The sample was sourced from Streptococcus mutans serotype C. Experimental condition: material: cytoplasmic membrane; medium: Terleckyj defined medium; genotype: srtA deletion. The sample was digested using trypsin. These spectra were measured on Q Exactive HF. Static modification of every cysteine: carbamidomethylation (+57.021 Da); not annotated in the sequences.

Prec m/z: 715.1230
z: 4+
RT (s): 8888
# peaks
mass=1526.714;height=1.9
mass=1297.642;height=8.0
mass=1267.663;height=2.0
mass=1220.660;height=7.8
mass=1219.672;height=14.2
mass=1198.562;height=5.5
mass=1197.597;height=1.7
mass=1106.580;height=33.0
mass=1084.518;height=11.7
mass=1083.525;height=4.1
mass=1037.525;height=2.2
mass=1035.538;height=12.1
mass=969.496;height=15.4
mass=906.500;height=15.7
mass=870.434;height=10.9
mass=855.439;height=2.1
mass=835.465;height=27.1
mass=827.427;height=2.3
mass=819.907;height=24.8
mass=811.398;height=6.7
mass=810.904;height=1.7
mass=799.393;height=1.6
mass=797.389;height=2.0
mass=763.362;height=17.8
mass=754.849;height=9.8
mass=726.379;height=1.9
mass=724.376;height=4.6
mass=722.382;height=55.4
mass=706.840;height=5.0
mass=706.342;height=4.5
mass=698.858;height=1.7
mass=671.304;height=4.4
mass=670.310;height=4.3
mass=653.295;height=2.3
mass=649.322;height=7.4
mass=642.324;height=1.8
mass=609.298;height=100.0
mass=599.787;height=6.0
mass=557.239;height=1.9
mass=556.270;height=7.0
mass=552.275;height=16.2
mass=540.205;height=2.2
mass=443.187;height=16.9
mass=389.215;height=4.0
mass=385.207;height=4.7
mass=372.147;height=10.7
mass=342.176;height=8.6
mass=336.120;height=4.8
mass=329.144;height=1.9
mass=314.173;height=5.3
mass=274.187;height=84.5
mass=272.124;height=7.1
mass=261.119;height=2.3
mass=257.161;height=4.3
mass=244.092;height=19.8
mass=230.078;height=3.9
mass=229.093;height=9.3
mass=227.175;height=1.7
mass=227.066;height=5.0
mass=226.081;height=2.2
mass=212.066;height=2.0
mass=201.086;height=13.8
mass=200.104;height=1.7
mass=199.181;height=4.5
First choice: TITNGTYELIIDKVVAFNSPAYWNK, 45%
Observed mass: 2856.463 Da
Peaks accounted for:
1106.580 b10
819.907 y14^2+
1219.672 b11
811.398 y14-NH3^2+
1197.597 b22-NH3^2+
810.904 y14-H2O^2+